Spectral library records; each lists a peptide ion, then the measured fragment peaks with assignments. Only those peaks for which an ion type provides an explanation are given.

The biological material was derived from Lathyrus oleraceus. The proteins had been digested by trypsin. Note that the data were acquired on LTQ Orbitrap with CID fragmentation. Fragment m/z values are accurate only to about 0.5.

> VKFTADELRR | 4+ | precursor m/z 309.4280
- "119.99","5" "imm(F)"
- "175.22","2" "y(1)+"
- "222.72","72" "y(3)++"
- "228.13","3" "b(2)+"
- "265.16","11" "b(5)-H2O++"
- "287.19","17" "y(4)++"
- "336.73","11" "y(8)+++"
- "344.86","100" "y(5)++"
- "379.40","99" "y(9)+++"
- "387.37","8" "b(7)-H2O++"
- "476.35","2" "b(4)+"
- "504.25","4" "y(8)++"
Est. probability: 0.99

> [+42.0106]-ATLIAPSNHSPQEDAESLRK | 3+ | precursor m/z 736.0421
- "310.13","7" "b(3)-H2O+"
- "328.07","13" "b(3)+"
- "441.18","14" "b(4)+"
- "442.30","2" "b(4)+ iso1"
- "512.18","3" "b(5)+"
- "589.50","2" "y(16)+++"
- "698.66","9" "y(12)++ or y(19)+++"
- "703.48","3" "y(6)+"
- "704.46","1" "y(6)+ iso1"
- "799.59","5" "y(14)++"
- "839.17","11" "y(15)-H2O++ or y(15)-NH3++"
- "848.15","100" "y(15)++"
- "874.77","12" "y(16)-H2O++ or y(16)-NH3++"
- "883.68","96" "y(16)++"
- "930.84","2" "y(17)-H2O++"
- "940.20","51" "y(17)++"
Est. probability: 0.99

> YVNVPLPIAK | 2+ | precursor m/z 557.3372
- "235.10","11" "a(2)+"
- "263.05","8" "b(2)+"
- "377.16","14" "b(3)+"
- "378.19","1" "b(3)+ iso1"
- "428.34","3" "y(4)+"
- "448.19","18" "a(4)+"
- "476.19","41" "b(4)+"
- "477.18","4" "b(4)+ iso1"
- "548.20","6" "parent-H2O++"
- "638.39","100" "y(6)+"
- "639.42","19" "y(6)+ iso1"
- "686.23","2" "b(6)+"
- "737.44","6" "y(7)+"
- "738.48","1" "y(7)+ iso1"
- "851.46","35" "y(8)+"
- "852.47","10" "y(8)+ iso1"
Est. probability: 0.99

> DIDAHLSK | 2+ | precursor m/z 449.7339
- "201.07","49" "a(2)+"
- "229.00","15" "b(2)+"
- "234.14","6" "y(2)+"
- "335.79","12" "y(6)++"
- "344.10","5" "b(3)+"
- "347.26","6" "y(3)+"
- "392.35","24" "y(7)++"
- "415.30","3" "b(4)+"
- "484.31","7" "y(4)+"
- "485.26","2" "y(4)+ iso1"
- "552.27","5" "b(5)+"
- "555.34","14" "y(5)+"
- "556.39","5" "y(5)+ iso1"
- "647.33","5" "b(6)-H2O+"
- "652.31","5" "y(6)-H2O+"
- "665.27","10" "b(6)+"
- "666.28","3" "b(6)+ iso1"
- "670.30","100" "y(6)+"
- "671.33","29" "y(6)+ iso1"
- "752.34","5" "b(7)+"
Est. probability: 0.99

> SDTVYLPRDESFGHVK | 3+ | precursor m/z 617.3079
- "286.05","4" "b(3)-H2O+"
- "385.13","7" "b(4)-H2O+"
- "544.13","41" "y(14)-H2O+++"
- "550.08","5" "y(14)+++"
- "586.51","19" "y(10)++"
- "643.05","15" "y(11)++"
- "724.59","100" "y(12)++"
- "774.12","24" "y(13)++"
- "824.65","27" "y(14)++"
Est. probability: 0.99